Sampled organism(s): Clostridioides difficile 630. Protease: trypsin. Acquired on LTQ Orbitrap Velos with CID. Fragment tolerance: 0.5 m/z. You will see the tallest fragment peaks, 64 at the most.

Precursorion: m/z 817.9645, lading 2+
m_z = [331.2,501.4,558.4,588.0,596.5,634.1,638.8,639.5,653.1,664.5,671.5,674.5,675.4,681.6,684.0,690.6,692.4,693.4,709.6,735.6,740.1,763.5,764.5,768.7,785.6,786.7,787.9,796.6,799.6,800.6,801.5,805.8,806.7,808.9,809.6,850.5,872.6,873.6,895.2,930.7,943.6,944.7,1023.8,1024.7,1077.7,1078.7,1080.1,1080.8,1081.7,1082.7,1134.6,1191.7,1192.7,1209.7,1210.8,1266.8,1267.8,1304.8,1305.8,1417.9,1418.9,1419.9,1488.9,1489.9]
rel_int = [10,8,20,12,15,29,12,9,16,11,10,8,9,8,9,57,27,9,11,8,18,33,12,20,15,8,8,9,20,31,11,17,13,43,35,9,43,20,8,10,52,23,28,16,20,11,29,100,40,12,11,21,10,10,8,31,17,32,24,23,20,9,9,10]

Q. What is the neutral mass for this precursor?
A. The neutral mass is 1633.914 Da, from (m/z − 1.00728) × 2.

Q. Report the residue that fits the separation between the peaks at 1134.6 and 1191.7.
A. gap=57.1; residue=glycine (G); residue mass=57.0

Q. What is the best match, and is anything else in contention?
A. VGVLGEHASNLGGIIAK
Probability: 0.99

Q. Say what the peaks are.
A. 1080.8 -> y11 | 690.6 -> y14(2+) | 943.6 -> y10 | 808.9 -> precursor-18(2+) | 872.6 -> y9 | 1081.7 -> y11 isotope | 763.5 -> b8 | 1304.8 -> b14 | 1266.8 -> y13 | 634.1 -> y13(2+) | 692.4 -> b7 | 1305.8 -> b14 isotope | 944.7 -> y10 isotope | 1417.9 -> b15 | 1191.7 -> b13 | 558.4 -> y6 | 1077.7 -> b11 | 768.7 -> y16(2+) | 873.6 -> y9 isotope | 1418.9 -> b15 isotope | 740.1 -> y15(2+) | 1267.8 -> y13 isotope | 653.1 -> b14(2+) | 785.6 -> y8 | 596.5 -> b13(2+) or y12-18(2+) | 764.5 -> b8 isotope | 1078.7 -> b11 isotope | 1134.6 -> b12 | 709.6 -> b15(2+) | 664.5 -> a7 | 1209.7 -> y12 | 331.2 -> y3 | 671.5 -> y7 | 1489.9 -> b16 isotope | 693.4 -> b7 isotope | 1488.9 -> b16 | 850.5 -> b9 | 1210.8 -> y12 isotope | 501.4 -> y5 | 786.7 -> y8 isotope

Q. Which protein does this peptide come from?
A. Probable butyrate kinase (buk, Q18CK3), residues 101 to 117.

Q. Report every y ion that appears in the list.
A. y3, y5, y6, y7, y8, y9, y10, y11, y12, y13, y14, y15 and y16.